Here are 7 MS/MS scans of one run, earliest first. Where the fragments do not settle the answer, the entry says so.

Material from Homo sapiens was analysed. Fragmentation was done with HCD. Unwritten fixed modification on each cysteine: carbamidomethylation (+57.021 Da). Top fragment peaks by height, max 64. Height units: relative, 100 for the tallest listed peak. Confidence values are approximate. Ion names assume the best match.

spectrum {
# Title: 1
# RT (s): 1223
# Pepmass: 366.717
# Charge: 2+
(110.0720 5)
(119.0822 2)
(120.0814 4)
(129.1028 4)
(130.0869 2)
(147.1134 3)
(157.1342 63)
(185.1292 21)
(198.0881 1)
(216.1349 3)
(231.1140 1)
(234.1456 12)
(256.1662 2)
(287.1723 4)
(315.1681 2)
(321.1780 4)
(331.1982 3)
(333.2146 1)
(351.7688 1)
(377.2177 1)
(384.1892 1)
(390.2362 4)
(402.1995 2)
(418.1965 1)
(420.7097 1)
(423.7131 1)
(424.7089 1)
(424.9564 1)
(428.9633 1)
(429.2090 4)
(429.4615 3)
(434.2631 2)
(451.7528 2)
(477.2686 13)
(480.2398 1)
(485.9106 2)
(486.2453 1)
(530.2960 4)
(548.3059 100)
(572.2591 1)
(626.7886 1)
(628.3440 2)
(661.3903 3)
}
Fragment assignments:
y1 +K 147.1134
y2 +S 234.1456
y3 +V 333.2146
y4 +G 390.2362
y5 +S 477.2686
y6 +A 548.3059
y7 +I 661.3903
y7 2+ 331.1982
b2 +AI 185.1292
b3 +A 256.1662
y1-H2O 129.1028
y1-NH3 130.0869
y2-H2O 216.1349
y6-H2O 530.2960
a2 157.1342
internal-ASGV 315.1681
Sequence: AIASGVSK (confidence 99%)
Calculated mass: 731.4178 Da; Intensity explained: 82%; Species: Homo sapiens; Neutral mass: 731.419 Da; Stretches of unproven order: none

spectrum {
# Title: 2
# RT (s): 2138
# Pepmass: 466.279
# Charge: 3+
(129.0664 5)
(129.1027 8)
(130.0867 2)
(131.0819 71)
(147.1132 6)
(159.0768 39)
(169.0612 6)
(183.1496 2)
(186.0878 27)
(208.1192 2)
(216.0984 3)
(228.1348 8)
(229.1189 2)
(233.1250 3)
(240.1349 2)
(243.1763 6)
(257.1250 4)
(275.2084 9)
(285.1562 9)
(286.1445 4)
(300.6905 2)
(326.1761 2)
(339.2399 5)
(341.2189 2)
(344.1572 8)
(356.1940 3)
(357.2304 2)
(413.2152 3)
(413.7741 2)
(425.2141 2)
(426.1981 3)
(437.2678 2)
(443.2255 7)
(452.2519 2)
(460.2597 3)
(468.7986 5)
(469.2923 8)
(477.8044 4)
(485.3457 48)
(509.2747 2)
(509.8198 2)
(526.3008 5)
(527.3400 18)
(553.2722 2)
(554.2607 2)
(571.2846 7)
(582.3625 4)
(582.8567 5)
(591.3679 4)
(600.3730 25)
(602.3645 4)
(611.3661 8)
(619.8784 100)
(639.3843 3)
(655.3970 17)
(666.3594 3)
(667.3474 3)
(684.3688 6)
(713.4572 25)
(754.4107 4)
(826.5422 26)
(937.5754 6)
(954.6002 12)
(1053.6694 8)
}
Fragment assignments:
y1 +K 147.1132
y2 +K 275.2084
y4 +PI 485.3457
y4 2+ 243.1763
y5 +D 600.3730
y5 2+ 300.6905
y6 +I 713.4572
y6 2+ 357.2304
y7 +L 826.5422
y7 2+ 413.7741
y8 +Q 954.6002
y8 2+ 477.8044
y9 +V 1053.6694
y9 2+ 527.3400
y10 2+ +Q 591.3679
y11 2+ +G 619.8784
y12 2+ +A 655.3970
y12 3+ 437.2678
b2 +SA 159.0768
b3 +G 216.0984
b4 +Q 344.1572
b5 +V 443.2255
b6 +Q 571.2846
b7 +L 684.3688
y1-H2O 129.1027
y1-NH3 130.0867
y5-H2O 582.3625
y8-NH3 937.5754
y8-H2O 2+ 468.7986
y8-NH3 2+ 469.2923
y10-NH3 2+ 582.8567
y11-NH3 2+ 611.3661
b5-H2O 425.2141
b5-NH3 426.1981
b6-H2O 553.2722
b6-NH3 554.2607
b7-H2O 666.3594
b7-NH3 667.3474
a2 131.0819
internal-AG 129.0664
internal-GQ 186.0878
internal-QV 228.1348
internal-ID 229.1189
internal-AGQ 257.1250
internal-GQV 285.1562
internal-PIK 339.2399
internal-VQL 341.2189
internal-QVQ 356.1940
internal-GQVQ 413.2152
Sequence: SAGQVQLIDPIKK (confidence 99%)
Calculated mass: 1395.8086 Da; Intensity explained: 93%; Species: Homo sapiens; Neutral mass: 1395.815 Da; Stretches of unproven order: P10-I11

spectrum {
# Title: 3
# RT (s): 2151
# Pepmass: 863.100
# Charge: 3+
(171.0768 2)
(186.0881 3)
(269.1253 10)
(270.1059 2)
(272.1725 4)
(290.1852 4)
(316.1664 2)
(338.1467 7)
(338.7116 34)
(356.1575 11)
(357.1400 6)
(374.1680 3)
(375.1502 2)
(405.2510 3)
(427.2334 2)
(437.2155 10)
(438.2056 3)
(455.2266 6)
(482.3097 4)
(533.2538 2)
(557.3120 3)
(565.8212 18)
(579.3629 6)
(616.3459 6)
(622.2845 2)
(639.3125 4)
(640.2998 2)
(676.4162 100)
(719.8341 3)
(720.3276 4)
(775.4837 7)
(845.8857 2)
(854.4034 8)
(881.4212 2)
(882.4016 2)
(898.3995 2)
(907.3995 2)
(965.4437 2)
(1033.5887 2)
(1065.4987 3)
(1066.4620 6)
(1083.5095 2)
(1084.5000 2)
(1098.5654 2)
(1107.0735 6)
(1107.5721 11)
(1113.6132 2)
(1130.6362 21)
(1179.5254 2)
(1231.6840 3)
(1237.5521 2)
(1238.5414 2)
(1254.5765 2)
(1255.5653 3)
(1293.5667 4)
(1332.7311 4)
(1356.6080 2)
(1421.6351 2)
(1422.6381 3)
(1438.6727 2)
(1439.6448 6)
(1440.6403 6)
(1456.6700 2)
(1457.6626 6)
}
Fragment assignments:
y2 +PR 272.1725
y4 +PL 482.3097
y5 +P 579.3629
y5 2+ 290.1852
y6 +P 676.4162
y6 2+ 338.7116
y7 +V 775.4837
y10 +GNS 1033.5887
y11 +P 1130.6362
y11 2+ 565.8212
y12 +T 1231.6840
y12 2+ 616.3459
y13 +T 1332.7311
y23 2+ 1107.5721
b2 +NA 186.0881
b4 +TS 374.1680
b7 +PPA 639.3125
b10 +GSN[+0.9840] 898.3995
b14 1255.5653
b15 +T 1356.6080
b16 +T 1457.6626
y11-NH3 1113.6132
y11-NH3 2+ 557.3120
y23-H2O 2+ 1098.5654
b3-H2O 269.1253
b3-NH3 270.1059
b4-H2O 356.1575
b4-NH3 357.1400
b7-NH3 622.2845
b14-H2O 1237.5521
b14-NH3 1238.5414
b16-H2O 1439.6448
b16-NH3 1440.6403
internal-PPPL 405.2510
internal-PGNSV 455.2266
Sequence: NATSPPAGSN[+0.9840]GNSVTTPGNSVPPPLPR (confidence 95%)
Calculated mass: 2586.2674 Da; Intensity explained: 77%; Species: Homo sapiens; Neutral mass: 2586.278 Da; Stretches of unproven order: N1-A2, T3-S4, P5-A7, G8-N10, G11-V14, G18-S20, P24-L25, P26-R27

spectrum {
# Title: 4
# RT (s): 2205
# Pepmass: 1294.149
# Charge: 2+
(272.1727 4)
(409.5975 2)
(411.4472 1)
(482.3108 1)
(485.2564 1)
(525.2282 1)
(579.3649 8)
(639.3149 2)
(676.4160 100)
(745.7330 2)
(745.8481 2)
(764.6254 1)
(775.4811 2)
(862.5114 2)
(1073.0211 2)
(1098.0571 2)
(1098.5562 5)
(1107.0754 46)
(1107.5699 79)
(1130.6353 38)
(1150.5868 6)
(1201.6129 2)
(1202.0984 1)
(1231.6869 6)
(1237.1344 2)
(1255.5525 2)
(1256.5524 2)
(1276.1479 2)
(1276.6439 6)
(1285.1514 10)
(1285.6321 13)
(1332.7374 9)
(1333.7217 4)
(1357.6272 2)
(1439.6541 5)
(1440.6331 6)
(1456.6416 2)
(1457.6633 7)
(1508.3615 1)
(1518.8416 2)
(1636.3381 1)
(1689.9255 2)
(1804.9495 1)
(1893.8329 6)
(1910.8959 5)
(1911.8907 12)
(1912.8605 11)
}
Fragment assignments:
y2 +PR 272.1727
y4 +PL 482.3108
y5 +P 579.3649
y6 +P 676.4160
y7 +V 775.4811
y8 +S 862.5114
y11 +PGN 1130.6353
y12 +T 1231.6869
y13 +T 1332.7374
y15 +SV 1518.8416
y17 +GN 1689.9255
y18 +N[+0.9840] 1804.9495
y23 2+ 1107.5699
y25 2+ +TS 1201.6129
y26 2+ +A 1237.1344
b7 639.3149
b14 1255.5525
b16 +TT 1457.6633
b21 1911.8907
y23-H2O 2+ 1098.5562
b16-H2O 1439.6541
b16-NH3 1440.6331
b21-H2O 1893.8329
precursor-H2O 2+ 1285.1514
precursor-NH3 2+ 1285.6321
b14 isotope 1256.5524
Sequence: NATSPPAGSN[+0.9840]GNSVTTPGNSVPPPLPR (confidence 95%); else NATSPPAGSNGN[+0.9840]SVTTPGNSVPPPLPR (confidence 5%)
The peaks do not settle the modification site.
Calculated mass: 2586.2674 Da; Intensity explained: 76%; Species: Homo sapiens; Neutral mass: 2586.283 Da; Stretches of unproven order: T3-S4, P5-A7, G8-S9, G11-N12, S13-V14, P17-N19, P24-L25, P26-R27

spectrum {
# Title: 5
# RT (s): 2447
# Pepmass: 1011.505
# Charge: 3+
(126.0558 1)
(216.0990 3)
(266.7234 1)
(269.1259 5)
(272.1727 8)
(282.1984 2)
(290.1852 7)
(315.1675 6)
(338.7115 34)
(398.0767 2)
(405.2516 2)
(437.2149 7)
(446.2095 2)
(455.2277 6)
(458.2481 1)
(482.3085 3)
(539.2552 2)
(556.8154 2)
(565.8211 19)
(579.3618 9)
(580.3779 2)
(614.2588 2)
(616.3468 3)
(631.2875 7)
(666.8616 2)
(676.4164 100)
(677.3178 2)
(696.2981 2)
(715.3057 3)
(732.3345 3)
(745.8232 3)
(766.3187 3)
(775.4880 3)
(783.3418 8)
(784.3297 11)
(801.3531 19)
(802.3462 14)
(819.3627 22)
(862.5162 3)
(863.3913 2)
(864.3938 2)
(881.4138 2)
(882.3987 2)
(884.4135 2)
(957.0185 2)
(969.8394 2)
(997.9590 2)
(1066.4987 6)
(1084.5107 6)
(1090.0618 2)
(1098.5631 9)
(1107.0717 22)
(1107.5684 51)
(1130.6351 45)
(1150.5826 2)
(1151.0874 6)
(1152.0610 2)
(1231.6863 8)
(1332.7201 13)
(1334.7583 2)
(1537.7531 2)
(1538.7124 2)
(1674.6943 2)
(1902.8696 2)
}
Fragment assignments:
y2 +PR 272.1727
y4 +PL 482.3085
y5 +P 579.3618
y5 2+ 290.1852
y6 +P 676.4164
y6 2+ 338.7115
y7 +V 775.4880
y8 +S 862.5162
y11 +PGN 1130.6351
y11 2+ 565.8211
y12 +T 1231.6863
y12 2+ 616.3468
y13 +T 1332.7201
y13 2+ 666.8616
y23 2+ 1107.0717
y24 2+ +S 1150.5826
b2 +TN 216.0990
b3 +V 315.1675
b4 +M 446.2095
b6 +NA 631.2875
b7 +T 732.3345
b8 +S 819.3627
b11 +PPA 1084.5107
y11-H2O 2+ 556.8154
y23-NH3 2+ 1098.5631
b6-NH3 614.2588
b7-NH3 715.3057
b8-H2O 801.3531
b8-NH3 802.3462
b11-H2O 1066.4987
internal-PGN 269.1259
internal-PPPL 405.2516
internal-PGNSV 455.2277
y23 2+ isotope 1107.5684
y24 2+ isotope 1151.0874
Sequence: TNVMNATSPPAGSNGNSVTTPGNSVPPPLPR at M+1 (confidence 70%); else TNVMNATSPPAGSN[+0.9840]GNSVTTPGNSVPPPLPR (confidence 15%)
Species: Homo sapiens; Neutral mass: 3031.493 Da (M+1 peak)

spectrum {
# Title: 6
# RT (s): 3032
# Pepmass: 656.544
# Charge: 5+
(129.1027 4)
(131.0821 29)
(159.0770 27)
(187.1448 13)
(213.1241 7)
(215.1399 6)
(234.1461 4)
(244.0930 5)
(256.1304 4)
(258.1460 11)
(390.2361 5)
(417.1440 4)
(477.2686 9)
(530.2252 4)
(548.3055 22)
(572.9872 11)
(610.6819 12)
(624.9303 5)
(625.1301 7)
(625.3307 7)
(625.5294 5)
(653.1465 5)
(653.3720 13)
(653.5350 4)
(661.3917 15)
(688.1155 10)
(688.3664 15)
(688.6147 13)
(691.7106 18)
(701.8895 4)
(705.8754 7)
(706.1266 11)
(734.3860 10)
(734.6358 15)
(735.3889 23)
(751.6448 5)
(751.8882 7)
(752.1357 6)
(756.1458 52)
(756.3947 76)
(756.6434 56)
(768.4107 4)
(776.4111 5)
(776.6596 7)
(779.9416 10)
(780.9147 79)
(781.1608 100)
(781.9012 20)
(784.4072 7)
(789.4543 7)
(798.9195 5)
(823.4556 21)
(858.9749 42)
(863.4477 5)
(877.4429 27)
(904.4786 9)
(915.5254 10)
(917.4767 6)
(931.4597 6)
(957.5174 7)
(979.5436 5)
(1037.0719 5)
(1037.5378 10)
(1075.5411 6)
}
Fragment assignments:
y12 2+ 701.8895
y14 2+ +GV 779.9416
y15 2+ +S 823.4556
y16 2+ +A 858.9749
y16 3+ 572.9872
y17 2+ +I 915.5254
y17 3+ 610.6819
y19 2+ +GA 979.5436
y19 3+ 653.3720
y20 2+ +D 1037.0719
y20 3+ 691.7106
y21 3+ +M 735.3889
y22 3+ +V 768.4107
y31 5+ 624.9303
b2 +SA 159.0770
b3 +V 258.1460
b12 1075.5411
y1-H2O 129.1027
b9-H2O 784.4072
a2 131.0821
precursor-NH3 5+ 653.1465
internal-DGA 244.0930
y31 5+ isotope 625.1301
y31 5+ 2nd isotope 625.3307
y31 5+ 3rd isotope 625.5294
Sequence: SAVSNAGSKSSVMDGAIASGVSKFATLSLHDRK (confidence 90%)
Calculated mass: 3277.6725 Da; Intensity explained: 31%; Species: Homo sapiens; Neutral mass: 3277.684 Da; Stretches of unproven order: S1-A2, S4-S11, G15-A16, G20-V21, S22-K33

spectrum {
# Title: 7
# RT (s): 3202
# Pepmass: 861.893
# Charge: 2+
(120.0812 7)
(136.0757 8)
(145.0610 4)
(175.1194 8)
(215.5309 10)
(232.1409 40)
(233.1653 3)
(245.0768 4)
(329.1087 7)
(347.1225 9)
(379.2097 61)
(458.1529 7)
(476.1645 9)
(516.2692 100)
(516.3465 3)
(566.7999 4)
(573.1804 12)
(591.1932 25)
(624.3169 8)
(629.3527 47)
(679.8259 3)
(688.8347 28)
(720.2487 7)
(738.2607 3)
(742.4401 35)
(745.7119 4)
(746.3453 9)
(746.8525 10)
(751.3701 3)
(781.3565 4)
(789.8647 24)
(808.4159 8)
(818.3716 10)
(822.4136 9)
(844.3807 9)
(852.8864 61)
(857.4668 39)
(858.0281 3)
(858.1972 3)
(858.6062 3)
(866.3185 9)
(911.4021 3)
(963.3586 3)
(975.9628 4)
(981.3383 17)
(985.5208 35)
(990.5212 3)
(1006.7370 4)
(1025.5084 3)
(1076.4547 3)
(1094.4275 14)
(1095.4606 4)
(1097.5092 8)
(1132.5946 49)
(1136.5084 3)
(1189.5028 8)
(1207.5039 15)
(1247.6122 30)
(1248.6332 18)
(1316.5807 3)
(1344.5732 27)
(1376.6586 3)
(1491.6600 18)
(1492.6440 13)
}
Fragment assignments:
y1 +R 175.1194
y2 +G 232.1409
y3 +F 379.2097
y4 +H 516.2692
y5 +L 629.3527
y6 +L 742.4401
y7 +D 857.4668
y8 +Q 985.5208
y9 +F 1132.5946
y9 2+ 566.7999
y10 +D 1247.6122
y10 2+ 624.3169
y11 +E 1376.6586
y11 2+ 688.8347
y12 2+ +D 746.3453
y13 2+ +S 789.8647
y14 2+ +G 818.3716
b2 +SG 145.0610
b4 +SD 347.1225
b5 +E 476.1645
b6 +D 591.1932
b7 +F 738.2607
b8 +Q 866.3185
b9 +D 981.3383
b10 +L 1094.4275
b11 +L 1207.5039
b12 +H 1344.5732
b13 +F 1491.6600
y11-H2O 2+ 679.8259
y13-NH3 2+ 781.3565
b4-H2O 329.1087
b5-H2O 458.1529
b6-H2O 573.1804
b7-H2O 720.2487
b11-H2O 1189.5028
a12 1316.5807
precursor-H2O 2+ 852.8864
internal-DE 245.0768
Imm-F 120.0812
y12 2+ isotope 746.8525
Sequence: SGSDEDFQDLLHFGR (confidence 99%)
Calculated mass: 1721.7645 Da; Intensity explained: 86%; Species: Homo sapiens; Neutral mass: 1721.771 Da; Stretches of unproven order: none